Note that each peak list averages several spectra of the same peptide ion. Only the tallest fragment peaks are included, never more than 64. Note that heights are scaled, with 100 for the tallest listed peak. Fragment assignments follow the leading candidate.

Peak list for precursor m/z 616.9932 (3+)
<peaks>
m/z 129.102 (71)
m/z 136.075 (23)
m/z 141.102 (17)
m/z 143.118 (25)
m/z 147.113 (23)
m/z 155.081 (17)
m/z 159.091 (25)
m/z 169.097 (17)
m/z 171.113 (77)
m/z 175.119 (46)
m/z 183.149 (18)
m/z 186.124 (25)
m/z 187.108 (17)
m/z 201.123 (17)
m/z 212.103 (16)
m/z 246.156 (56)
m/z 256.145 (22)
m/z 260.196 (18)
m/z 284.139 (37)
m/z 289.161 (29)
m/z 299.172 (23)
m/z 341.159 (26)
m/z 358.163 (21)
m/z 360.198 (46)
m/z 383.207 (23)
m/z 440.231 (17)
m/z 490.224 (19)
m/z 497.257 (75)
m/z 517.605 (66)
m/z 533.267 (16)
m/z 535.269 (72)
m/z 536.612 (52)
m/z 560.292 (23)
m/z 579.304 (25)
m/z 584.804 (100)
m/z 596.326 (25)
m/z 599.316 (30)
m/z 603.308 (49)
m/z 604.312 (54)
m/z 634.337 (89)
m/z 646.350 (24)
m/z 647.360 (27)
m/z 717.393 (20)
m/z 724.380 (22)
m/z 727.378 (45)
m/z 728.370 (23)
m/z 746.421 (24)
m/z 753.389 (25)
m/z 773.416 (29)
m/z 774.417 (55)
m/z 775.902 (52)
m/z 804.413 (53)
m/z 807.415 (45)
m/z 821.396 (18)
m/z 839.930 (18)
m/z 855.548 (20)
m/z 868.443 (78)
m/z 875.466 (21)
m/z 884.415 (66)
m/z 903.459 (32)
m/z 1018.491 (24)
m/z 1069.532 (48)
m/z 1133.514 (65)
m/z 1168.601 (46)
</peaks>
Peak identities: 289.161 [y3 +GRG]; 1069.532 [y10]; 535.269 [y10^2+]; 1168.601 [y11 +V]; 584.804 [y11^2+]; 634.337 [y12^2+ +V]; 727.378 [y13^2+ +W]; 775.902 [y14^2+ +P]; 804.413 [y15^2+ +G]; 536.612 [y15^3+]; 839.930 [y16^2+ +A]; 560.292 [y16^3+]; 868.443 [y17^2+ +G]; 579.304 [y17^3+]; 171.113 [b2 +IG]; 299.172 [b4 +AG]; 143.118 [a2]; 341.159 [int GPW]; 383.207 [int PWV]; 440.231 [int GPWV]; 159.091 [W immonium]
Best match: IGAGPWVVKC[+57.0215]QVHAGGRG, secure
Modified residues: carbamidomethylation on C10 | Elemental formula: C81H129N27O21S | Source protein: Succinate--CoA ligase [ADP-forming] subunit beta (sucC, P0A836) | Residues: 38-55

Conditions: Organism: Escherichia coli. Fragmentation: HCD.